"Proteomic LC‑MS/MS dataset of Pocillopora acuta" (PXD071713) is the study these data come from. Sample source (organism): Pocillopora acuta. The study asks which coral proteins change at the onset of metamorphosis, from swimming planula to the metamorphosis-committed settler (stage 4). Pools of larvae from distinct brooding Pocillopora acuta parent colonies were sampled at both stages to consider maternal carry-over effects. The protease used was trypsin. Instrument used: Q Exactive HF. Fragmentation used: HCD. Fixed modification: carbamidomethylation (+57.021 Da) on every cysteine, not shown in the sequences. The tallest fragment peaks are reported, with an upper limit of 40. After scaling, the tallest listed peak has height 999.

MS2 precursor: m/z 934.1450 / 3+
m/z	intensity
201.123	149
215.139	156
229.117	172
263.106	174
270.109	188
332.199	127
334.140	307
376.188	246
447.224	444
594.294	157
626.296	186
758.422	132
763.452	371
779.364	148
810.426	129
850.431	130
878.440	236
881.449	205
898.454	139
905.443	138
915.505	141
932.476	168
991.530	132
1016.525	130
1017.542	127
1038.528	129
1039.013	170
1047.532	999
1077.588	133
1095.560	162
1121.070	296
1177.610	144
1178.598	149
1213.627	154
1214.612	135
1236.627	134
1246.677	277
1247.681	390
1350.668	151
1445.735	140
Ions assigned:
* 201.123 = a2+
* 229.117 = b2+
* 332.199 = int(FAL)
* 334.140 = int(DFA)
* 376.188 = b3+
* 447.224 = b4+
* 626.296 = y5+
* 810.426 = y7+
* 881.449 = y8+
* 905.443 = y17-NH3++
* 1038.528 = y20-H2O++
* 1039.013 = y20-NH3++
* 1047.532 = y20++
* 1121.070 = y21++
* 1177.610 = y22++
* 1236.627 = y11+
* 1350.668 = y12+
Hits:
1. IDFALFPGLQGGPHNNQIAALCTAFK 0.90
Modifications: only the fixed ones
Chemical formula: C128H194N34O35S
Theoretical neutral mass: 2799.4167 Da
Share of listed intensity explained: 50%
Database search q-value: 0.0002
Observed mass: 2799.413 Da
Order not fixed by the main ion series: I1-D2, P7-H14, N16-I18, A20-L21, C22-K26